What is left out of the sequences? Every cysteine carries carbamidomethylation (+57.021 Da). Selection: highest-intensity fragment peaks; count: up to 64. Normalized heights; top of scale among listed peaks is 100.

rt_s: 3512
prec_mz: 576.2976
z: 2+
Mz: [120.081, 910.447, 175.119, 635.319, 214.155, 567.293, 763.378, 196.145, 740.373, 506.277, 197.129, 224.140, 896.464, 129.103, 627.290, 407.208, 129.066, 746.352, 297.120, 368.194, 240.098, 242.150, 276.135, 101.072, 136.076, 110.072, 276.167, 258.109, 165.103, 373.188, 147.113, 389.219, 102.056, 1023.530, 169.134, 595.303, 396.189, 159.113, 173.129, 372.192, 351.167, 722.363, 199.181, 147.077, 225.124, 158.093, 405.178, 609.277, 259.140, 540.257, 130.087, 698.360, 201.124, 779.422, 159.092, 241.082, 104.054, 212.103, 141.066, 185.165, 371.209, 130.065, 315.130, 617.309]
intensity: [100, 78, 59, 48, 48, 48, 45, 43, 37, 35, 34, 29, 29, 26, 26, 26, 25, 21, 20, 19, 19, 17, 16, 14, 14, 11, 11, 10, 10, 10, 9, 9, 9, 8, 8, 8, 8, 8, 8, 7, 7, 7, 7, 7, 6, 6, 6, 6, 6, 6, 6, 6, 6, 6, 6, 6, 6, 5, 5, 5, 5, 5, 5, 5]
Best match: QLFQEVMTR
ID confidence: 99%
Chemical formula: C50H82N14O15S
Precursor error: +0.1 ppm
Share of listed intensity explained: 61%
From protein: Nuclear receptor coactivator 1 (NCOA1, Q15788)
Protein positions: 312-320
Organism: Homo sapiens
Neutral mass: 1150.581 Da
Residues the ladder does not order: none
Ion assignments:
m/z 175.119: y1
m/z 276.167: y2
m/z 407.208: y3
m/z 506.277: y4
m/z 635.319: y5
m/z 763.378: y6
m/z 910.447: y7
m/z 1023.530: y8
m/z 242.150: b2
m/z 389.219: b3
m/z 158.093: y1-NH3
m/z 259.140: y2-NH3
m/z 617.309: y5-H2O
m/z 746.352: y6-NH3
m/z 373.188: y6-H2O++
m/z 224.140: b2-H2O
m/z 225.124: b2-NH3
m/z 371.209: b3-H2O
m/z 372.192: b3-NH3
m/z 101.072: a1
m/z 214.155: a2
m/z 567.293: p-H2O++
m/z 240.098: int. QE-H2O
m/z 258.109: int. QE
m/z 276.135: int. FQ
m/z 405.178: int. FQE
m/z 102.056: E immonium
m/z 104.054: M immonium
m/z 120.081: F immonium

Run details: Taxon: Homo sapiens. Peptides were generated by digestion with trypsin. Spectra were acquired by HCD fragmentation.